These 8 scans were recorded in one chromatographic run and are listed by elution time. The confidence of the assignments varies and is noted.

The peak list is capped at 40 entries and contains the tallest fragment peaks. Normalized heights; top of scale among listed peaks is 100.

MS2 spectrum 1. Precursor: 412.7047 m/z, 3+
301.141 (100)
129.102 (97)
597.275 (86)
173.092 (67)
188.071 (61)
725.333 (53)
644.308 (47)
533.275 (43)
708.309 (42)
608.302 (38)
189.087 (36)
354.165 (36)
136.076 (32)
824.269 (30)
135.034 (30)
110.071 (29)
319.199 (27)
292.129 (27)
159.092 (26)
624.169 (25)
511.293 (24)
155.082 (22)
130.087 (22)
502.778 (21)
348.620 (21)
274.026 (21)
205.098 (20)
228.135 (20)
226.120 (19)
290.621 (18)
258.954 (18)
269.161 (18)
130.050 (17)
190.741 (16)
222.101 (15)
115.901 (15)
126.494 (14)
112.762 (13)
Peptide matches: none found

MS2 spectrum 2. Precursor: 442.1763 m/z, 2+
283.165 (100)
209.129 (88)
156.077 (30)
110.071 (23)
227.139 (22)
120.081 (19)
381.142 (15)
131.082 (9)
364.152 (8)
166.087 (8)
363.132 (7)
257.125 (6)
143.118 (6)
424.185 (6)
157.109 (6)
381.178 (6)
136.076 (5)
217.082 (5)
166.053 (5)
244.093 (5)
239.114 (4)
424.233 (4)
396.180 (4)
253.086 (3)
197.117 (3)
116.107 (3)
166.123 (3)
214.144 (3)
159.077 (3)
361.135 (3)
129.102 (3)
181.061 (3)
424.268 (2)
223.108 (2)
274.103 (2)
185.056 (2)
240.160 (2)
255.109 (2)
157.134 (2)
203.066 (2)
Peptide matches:
1. SADSANDGF 0.80
Assigned peaks: [(120.081, "F immonium"), (131.082, "a2+"), (159.077, "b2+"), (166.087, "y1+"), (223.108, "y2+"), (274.103, "b3+"), (361.135, "b4+")]

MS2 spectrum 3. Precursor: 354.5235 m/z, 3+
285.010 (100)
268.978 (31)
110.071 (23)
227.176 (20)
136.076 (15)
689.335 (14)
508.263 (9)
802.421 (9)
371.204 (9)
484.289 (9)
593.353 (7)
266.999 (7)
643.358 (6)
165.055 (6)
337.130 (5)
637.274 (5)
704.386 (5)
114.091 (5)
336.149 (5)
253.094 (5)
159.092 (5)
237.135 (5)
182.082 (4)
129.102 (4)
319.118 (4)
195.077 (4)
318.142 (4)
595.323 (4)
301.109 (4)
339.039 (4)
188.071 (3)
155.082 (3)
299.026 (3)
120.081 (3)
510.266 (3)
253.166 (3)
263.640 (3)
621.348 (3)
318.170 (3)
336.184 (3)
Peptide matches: no confident match

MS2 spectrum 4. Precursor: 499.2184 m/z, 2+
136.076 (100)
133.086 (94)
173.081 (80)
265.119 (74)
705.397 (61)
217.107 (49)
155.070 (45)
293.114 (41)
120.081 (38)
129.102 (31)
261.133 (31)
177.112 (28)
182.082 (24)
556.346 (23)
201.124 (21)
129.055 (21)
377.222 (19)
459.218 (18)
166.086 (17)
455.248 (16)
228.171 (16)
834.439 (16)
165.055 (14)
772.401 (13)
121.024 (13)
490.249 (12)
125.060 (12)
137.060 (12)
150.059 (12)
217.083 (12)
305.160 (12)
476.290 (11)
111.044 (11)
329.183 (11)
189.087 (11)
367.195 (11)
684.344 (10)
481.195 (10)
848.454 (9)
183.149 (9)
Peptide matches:
1. VEEHSFSY 0.20
2. TDGPPNSFY 0.10
Another sequence also explains some of the peaks.
Assigned peaks (top candidate): [(120.081, "F immonium"), (136.076, "Y immonium"), (182.082, "y1+"), (201.124, "a2+")]
Another precursor seems to contribute: YETQVKVM (2+), giving y1+ 150.059, b2+ 293.114, y3+ 377.222, y4+ 476.290, y6+ 705.397, y7+ 834.439, b7+ 848.454

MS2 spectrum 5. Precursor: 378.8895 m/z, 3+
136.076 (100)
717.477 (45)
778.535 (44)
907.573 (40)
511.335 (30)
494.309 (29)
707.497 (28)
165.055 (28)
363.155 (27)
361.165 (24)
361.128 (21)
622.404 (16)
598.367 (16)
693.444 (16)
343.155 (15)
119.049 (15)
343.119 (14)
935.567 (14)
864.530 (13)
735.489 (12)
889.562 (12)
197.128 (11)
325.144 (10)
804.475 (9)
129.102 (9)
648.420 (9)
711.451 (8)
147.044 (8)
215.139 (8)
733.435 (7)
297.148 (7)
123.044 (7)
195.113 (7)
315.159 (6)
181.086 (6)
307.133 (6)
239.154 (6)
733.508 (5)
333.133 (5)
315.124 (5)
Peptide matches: unassigned

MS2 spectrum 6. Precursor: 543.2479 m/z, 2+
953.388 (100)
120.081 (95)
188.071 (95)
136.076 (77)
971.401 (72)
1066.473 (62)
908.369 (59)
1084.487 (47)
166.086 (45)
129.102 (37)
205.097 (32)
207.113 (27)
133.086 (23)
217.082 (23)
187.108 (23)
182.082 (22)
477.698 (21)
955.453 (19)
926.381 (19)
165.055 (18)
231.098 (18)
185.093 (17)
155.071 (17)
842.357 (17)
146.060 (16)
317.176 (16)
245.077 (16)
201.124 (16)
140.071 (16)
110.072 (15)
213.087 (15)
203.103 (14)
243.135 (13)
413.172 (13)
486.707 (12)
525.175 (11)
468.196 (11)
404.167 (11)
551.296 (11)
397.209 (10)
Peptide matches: unassigned

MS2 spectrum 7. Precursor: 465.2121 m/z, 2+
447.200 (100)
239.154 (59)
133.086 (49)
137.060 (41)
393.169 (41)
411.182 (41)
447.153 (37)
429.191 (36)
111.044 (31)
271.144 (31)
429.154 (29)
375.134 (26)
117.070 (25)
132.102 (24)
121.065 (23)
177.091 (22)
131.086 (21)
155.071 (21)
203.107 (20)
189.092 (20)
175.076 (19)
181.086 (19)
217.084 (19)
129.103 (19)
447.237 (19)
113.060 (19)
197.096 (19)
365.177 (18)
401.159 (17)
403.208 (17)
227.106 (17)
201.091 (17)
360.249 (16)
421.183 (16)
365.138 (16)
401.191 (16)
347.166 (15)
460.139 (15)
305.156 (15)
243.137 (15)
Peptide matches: no confident match

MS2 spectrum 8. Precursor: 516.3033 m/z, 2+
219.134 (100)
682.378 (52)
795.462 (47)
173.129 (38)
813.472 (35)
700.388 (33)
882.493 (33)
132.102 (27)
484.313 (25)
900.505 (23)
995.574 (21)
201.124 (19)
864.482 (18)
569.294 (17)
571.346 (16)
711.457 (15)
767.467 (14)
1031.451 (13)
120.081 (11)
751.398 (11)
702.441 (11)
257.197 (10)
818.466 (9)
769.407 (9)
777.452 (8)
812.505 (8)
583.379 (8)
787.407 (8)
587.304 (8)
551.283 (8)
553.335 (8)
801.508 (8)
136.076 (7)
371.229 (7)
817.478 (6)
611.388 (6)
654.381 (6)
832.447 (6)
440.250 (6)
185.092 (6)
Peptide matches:
1. ETVKEILSI 0.95
Chemical formula: C46H82N10O16
Precursor mass error: +1.0 ppm
Matched intensity: 62%
Bond coverage: 6 of 8
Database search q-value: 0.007
Source protein: Zinc finger and BTB domain-containing protein 40 (ZBTB40, Q9NUA8)
Assigned peaks: [(132.102, "y1+"), (201.124, "y2-H2O+"), (219.134, "y2+"), (371.229, "int KEI"), (440.250, "b4-H2O+"), (484.313, "int KEIL"), (569.294, "b5-H2O+"), (587.304, "b5+"), (682.378, "b6-H2O+"), (700.388, "b6+"), (702.441, "y6+"), (795.462, "b7-H2O+"), (801.508, "y7+"), (813.472, "b7+"), (882.493, "b8-H2O+"), (900.505, "b8+")]

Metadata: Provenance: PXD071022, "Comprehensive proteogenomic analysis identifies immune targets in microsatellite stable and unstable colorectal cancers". The material is from Homo sapiens. Undigested sample; no protease applied. The measurements were made on Orbitrap Ascend.